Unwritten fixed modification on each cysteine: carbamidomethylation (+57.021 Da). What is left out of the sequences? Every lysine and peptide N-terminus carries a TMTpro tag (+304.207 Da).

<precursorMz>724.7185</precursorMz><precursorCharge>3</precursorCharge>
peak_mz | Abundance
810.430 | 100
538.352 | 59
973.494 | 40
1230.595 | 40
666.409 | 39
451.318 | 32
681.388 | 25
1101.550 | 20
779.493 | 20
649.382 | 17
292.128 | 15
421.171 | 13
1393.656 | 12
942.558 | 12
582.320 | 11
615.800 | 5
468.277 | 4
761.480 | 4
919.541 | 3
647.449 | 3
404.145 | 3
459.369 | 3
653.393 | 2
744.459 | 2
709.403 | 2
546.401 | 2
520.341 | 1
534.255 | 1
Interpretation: YNVEYQEYLQSK (very strong)
Molecular formula: C87[13C]14H152N18[15N]4O30
Theoretical neutral mass: 2171.1396 Da
Precursor error: -2.7 ppm
Share of listed intensity explained: 95%
Cleavages seen: 11 of 11
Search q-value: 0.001
Species: Homo sapiens
Observed mass: 2171.134 Da
Order not shown by the fragments: none
Ion assignments: 292.128 is YQ internal; 421.171 is EYQ internal; 451.318 is y1+; 468.277 is b1+; 520.341 is y2-H2O+; 534.255 is QEYL internal; 538.352 is y2+; 582.320 is b2+; 649.382 is y3-NH3+; 653.393 is a3+; 666.409 is y3+; 681.388 is b3+; 761.480 is y4-H2O+; 779.493 is y4+; 810.430 is b4+; 942.558 is y5+; 973.494 is b5+; 1101.550 is b6+; 1230.595 is b7+; 1393.656 is b8+

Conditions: Species of origin: Homo sapiens. Sample conditions: run type: fraction series; extract: whole proteome (no phospho-enrichment); tmt channels: vehicle (DMSO) or ALK inhibitor (AL1), monoculture or coculture with fibroblasts, 4 replicates each; fraction: 14. The digesting enzyme was trypsin. MS instrument: Q Exactive.